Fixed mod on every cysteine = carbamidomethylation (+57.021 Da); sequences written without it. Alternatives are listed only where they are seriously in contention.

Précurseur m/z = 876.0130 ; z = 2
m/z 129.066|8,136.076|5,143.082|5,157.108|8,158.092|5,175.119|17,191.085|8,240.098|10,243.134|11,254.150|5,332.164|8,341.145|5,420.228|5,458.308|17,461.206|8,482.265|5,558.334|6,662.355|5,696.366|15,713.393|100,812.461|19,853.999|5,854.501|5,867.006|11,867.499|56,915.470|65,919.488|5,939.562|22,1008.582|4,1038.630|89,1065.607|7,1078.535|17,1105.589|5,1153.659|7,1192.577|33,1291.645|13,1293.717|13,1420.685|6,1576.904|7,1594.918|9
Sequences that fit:
- RTGAIVDVPVGVELLGR	confident, 99%
Mods: none; Precursor mass error: +0.8 ppm; Explained intensity: 66%; Bond coverage: 8 of 16; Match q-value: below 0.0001; Taxon: Dicentrarchus labrax; Residues the ladder does not order: T2-V6, P9-V10, V12-E13, L14-G16
Fragment annotation: 129.066 is internal-GA, 157.108 is y1-H2O, 158.092 is y1-NH3, 175.119 is y1, 243.134 is internal-EL, 254.150 is internal-PVG, 458.308 is y4, 696.366 is b7-NH3, 713.393 is b7, 812.461 is b8, 867.006 is precursor-H2O(2+), 867.499 is precursor-NH3(2+), 939.562 is y9, 1008.582 is b10, 1038.630 is y10, 1065.607 is b11, 1153.659 is y11, 1293.717 is b13, 1576.904 is b16, 1594.918 is y16
Probable co-eluting peptide: SMLEVNYPMENGIVR, charge 2, m/z 876.43; its peaks: 332.164 is b3, 461.206 is b4, 558.334 is y5, 915.470 is y8, 1078.535 is y9, 1192.577 is y10, 1291.645 is y11, 1420.685 is y12

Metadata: Sample organism: Dicentrarchus labrax. Sample conditions: material: liver; time: 85 days of feeding. Digestion enzyme: trypsin. Acquisition was done on Q Exactive.